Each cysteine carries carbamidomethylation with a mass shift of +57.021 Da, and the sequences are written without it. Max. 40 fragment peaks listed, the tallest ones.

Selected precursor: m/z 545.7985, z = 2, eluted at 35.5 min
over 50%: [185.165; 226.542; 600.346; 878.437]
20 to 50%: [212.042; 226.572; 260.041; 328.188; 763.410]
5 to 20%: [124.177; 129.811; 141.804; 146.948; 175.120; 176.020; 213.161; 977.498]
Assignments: 175.120: y1 +R | 600.346: y5 | 763.410: y6 +Y | 878.437: y7 +D | 977.498: y8 +V | 213.161: b2 +LV | 328.188: b3 +D | 185.165: a2
Peptide: LVDYPQTVR
Estimated probability: 99%
Modified residues: none
Elemental formula: C49H79N13O15
Error: +0.5 ppm
Explained intensity: 55%
Backbone bonds with an ion: 5 of 8
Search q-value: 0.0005
Protein: NitT/TauT family transport system substrate-binding protein (SAMN02745226_00755, A0A1M7SCV3)
Location: 214-222
Taxon: Fervidobacterium gondwanense
Measured neutral mass: 1089.582 Da

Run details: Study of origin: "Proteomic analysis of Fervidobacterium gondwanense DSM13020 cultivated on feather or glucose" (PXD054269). Material from Fervidobacterium gondwanense DSM 13020 was analysed. Conditions of this sample: strain: DSM 13020; genome: CP126501. Enzymatic digestion was performed using trypsin. The instrument was Orbitrap Exploris 480.